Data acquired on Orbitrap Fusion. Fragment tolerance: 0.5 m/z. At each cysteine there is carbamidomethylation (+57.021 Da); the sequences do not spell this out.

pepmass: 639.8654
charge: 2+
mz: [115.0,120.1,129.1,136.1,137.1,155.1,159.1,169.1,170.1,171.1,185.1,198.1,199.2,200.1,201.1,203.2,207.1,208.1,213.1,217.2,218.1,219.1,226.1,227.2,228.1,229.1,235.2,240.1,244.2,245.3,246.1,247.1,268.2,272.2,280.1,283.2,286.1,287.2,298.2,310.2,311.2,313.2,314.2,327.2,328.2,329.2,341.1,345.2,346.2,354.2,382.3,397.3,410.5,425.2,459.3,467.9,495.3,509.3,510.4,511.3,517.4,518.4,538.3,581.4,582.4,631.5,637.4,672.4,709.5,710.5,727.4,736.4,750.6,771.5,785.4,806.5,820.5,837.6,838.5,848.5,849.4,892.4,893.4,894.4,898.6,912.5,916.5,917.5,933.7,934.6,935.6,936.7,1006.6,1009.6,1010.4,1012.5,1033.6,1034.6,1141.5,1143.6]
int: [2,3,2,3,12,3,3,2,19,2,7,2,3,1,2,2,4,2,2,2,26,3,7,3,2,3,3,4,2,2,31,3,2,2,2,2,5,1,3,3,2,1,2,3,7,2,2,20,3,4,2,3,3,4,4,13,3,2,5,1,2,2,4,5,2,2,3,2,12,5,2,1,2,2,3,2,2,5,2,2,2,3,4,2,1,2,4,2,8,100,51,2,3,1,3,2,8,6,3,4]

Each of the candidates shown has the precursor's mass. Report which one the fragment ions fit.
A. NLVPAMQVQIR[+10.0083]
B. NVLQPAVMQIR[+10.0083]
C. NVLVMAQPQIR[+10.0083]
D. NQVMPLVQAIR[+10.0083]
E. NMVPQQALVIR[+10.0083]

Answer: E
Matching b and y ions: 6 for A, 6 for B, 4 for C, 6 for D and 13 for E.

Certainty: 99%
Peaks accounted for:
y1: 185.1
a2: 218.1
b2-NH3: 229.1
b2: 246.1
y2: 298.2
b3-H2O: 327.2
b3-NH3: 328.2
b3: 345.2
y3: 397.3
b4-NH3: 425.2
y8(2+): 467.9
y4: 510.4
y4 iso1: 511.3
y5: 581.4
y5 iso1: 582.4
y6: 709.5
y6 iso1: 710.5
y7-NH3: 820.5
y7: 837.6
y7 iso1: 838.5
y8-H2O: 916.5
y8: 934.6
y8 iso1: 935.6
y9: 1033.6
y9 iso1: 1034.6